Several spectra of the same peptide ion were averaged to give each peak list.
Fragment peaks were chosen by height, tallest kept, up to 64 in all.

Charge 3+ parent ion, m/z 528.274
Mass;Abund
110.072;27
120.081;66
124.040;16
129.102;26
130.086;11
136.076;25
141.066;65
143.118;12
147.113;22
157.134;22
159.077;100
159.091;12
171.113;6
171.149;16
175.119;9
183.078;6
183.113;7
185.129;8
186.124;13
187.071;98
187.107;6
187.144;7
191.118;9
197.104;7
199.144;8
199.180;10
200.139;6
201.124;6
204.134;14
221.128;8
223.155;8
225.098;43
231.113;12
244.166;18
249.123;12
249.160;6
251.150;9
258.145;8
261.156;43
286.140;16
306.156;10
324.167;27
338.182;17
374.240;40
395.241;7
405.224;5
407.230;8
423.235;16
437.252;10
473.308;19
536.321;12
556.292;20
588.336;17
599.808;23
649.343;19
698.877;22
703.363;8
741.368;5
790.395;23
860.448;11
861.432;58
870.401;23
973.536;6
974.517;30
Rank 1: GEVVSHIASDN(deam)VLGGK
Reliability: secure, 99%
PTMs: deamidation on N11
Matched intensity: 70%
Bond coverage: 14 of 15
From protein: Ribose import binding protein RbsB (rbsB, P02925)
Organism: Escherichia coli
Marked peaks: 110.072 [imm(H)], 129.102 [y1-H2O], 130.086 [y1-NH3], 143.118 [int(LG-CO)], 147.113 [y1], 157.134 [int(IA-CO)], 159.077 [a2], 171.113 [int(LG)], 171.149 [int(VV-CO)], 185.129 [int(IA)], 186.124 [y2-H2O], 187.071 [b2], 187.107 [y2-NH3], 197.104 [int(SH-CO)], 199.144 [int(VV)], 204.134 [y2], 223.155 [int(HI-CO)], 225.098 [int(SH)], 251.150 [int(HI)], 258.145 [a3], 261.156 [y3], 286.140 [b3], 306.156 [int(VSH-H2O)], 324.167 [int(VSH)], 338.182 [int(SHI)], 374.240 [y4], 423.235 [int(VVSH)], 437.252 [int(VSHI)], 473.308 [y5], 556.292 [y11^2+], 588.336 [y6], 599.808 [y12^2+], 649.343 [y13^2+], 698.877 [y14^2+], 703.363 [y7], 790.395 [y8], 861.432 [y9], 974.517 [y10]

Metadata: Taxonomy: Escherichia coli. Fragmentation was carried out by HCD.